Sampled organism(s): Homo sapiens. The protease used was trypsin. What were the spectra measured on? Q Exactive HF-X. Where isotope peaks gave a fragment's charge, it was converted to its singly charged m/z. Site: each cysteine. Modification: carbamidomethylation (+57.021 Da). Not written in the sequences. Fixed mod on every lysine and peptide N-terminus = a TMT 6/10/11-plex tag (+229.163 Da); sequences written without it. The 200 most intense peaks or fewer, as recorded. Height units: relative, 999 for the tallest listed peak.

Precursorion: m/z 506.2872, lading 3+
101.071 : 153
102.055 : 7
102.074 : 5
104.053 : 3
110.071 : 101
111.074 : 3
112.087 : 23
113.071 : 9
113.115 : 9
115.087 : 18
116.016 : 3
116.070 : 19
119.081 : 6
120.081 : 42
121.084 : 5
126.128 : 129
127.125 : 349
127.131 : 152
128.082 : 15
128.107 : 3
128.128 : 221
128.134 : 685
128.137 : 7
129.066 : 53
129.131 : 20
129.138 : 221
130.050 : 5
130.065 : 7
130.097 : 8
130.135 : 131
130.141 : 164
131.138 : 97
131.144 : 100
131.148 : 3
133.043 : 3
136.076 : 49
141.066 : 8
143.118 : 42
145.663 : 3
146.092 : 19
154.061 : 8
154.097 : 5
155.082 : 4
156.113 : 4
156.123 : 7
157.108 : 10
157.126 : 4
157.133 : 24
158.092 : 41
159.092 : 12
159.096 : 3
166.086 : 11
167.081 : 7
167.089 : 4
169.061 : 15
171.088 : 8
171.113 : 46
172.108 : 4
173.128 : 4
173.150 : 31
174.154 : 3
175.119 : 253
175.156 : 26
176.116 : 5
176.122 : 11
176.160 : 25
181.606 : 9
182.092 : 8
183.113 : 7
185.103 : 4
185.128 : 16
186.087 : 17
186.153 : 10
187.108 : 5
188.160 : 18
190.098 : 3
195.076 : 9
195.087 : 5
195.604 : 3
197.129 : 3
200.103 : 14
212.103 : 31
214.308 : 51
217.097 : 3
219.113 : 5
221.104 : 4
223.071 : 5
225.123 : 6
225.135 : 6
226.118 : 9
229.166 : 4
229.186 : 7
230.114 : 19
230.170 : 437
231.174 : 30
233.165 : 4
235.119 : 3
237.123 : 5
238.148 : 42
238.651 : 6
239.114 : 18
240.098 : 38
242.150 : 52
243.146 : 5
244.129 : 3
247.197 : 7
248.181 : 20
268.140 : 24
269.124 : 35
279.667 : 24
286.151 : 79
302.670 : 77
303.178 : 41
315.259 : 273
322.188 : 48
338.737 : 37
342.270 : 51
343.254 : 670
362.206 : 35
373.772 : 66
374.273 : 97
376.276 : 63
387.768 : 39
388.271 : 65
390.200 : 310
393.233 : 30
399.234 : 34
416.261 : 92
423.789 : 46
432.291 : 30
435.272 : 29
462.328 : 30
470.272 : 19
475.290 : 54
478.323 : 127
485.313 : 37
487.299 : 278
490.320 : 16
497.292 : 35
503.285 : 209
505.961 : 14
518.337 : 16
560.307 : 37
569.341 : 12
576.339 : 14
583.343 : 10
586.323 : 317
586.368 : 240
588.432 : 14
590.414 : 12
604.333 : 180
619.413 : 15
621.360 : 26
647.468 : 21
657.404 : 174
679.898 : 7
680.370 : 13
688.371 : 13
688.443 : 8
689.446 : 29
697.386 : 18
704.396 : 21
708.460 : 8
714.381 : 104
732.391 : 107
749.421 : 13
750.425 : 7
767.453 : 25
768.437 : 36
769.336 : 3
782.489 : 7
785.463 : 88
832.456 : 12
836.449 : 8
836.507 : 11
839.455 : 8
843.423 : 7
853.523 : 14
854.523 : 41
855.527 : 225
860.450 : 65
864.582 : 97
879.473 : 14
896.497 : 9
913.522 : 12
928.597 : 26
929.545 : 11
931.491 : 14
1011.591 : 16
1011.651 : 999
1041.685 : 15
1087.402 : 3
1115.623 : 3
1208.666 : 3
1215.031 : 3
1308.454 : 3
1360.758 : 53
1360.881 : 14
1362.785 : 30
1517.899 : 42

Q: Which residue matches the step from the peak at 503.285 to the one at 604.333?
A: The gap is 101.048, which matches threonine (T), residue mass 101.048.

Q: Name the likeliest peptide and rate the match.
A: CLTQQAVALQR
ID confidence: 0.99
Alternatives: none

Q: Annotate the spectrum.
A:
| m/z | ion |
|---|---|
| 101.071 | immonium Q |
| 102.074 | immonium Q isotope |
| 112.087 | immonium R-17 |
| 126.128 | tag reporter |
| 127.125 | tag reporter |
| 127.131 | tag reporter |
| 128.128 | tag reporter |
| 128.134 | tag reporter |
| 128.137 | tag reporter |
| 129.131 | tag reporter |
| 129.138 | tag reporter |
| 130.135 | tag reporter |
| 130.141 | tag reporter |
| 131.138 | tag reporter |
| 131.144 | tag reporter |
| 131.148 | tag reporter |
| 133.043 | immonium C(cam) |
| 157.108 | y1-18 |
| 158.092 | y1-17 |
| 159.096 | y1-17 isotope |
| 175.119 | y1 |
| 176.122 | y1 isotope |
| 230.170 | whole tag |
| 231.174 | whole tag isotope |
| 242.150 | int. AVA |
| 286.151 | y2-17 |
| 303.178 | y2 |
| 362.206 | a1 |
| 390.200 | b1 |
| 393.233 | y7^2 |
| 399.234 | y3-17 |
| 416.261 | y3 |
| 470.272 | y4-17 |
| 475.290 | a2 |
| 487.299 | y4 |
| 503.285 | b2 |
| 569.341 | y5-17 |
| 576.339 | a3 |
| 586.323 | b3-18 |
| 586.368 | y5 |
| 604.333 | b3 |
| 657.404 | y6 |
| 704.396 | a4 |
| 714.381 | b4-18 |
| 732.391 | b4 |
| 768.437 | y7-17 |
| 785.463 | y7 |
| 832.456 | a5 |
| 843.423 | b5-17 |
| 860.450 | b5 |
| 896.497 | y8-17 |
| 913.522 | y8 |
| 931.491 | b6 |

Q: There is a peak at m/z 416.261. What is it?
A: The signal at m/z 416.261 corresponds to y3, namely the last 3 residues (LQR), charge 1+.